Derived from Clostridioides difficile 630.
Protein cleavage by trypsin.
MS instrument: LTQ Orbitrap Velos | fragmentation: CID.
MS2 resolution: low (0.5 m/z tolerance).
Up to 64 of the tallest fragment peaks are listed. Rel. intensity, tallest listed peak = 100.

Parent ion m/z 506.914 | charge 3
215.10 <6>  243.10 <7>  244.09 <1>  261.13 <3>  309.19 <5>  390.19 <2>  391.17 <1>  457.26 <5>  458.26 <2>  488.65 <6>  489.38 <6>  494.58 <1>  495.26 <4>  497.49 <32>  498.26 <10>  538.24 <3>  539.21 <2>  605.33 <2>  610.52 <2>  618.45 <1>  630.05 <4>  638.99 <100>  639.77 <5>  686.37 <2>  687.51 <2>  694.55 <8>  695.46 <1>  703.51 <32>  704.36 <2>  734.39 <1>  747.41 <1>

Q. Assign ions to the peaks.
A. y2 +NK = 261.13, y3 +E = 390.19, y8++ = 488.65, y11++ +GNE = 638.99, y12++ +E = 703.51, a2 = 215.10

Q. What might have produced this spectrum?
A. LEGNETKEDLENK
Reliability: 99%

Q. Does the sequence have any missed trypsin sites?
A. The enzyme failed to cut after K7, giving a count of 1.

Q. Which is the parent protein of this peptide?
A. Penicillin-binding protein 1A (CD630_07810, Q189X7), residues 266 to 278.

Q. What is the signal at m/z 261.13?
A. The identity of the m/z 261.13 peak is y2: the last 2 residues (NK), charge 1+.

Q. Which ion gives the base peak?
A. Identity of m/z 638.99: y11++ - the last 11 residues (GNETKEDLENK), charge 2+.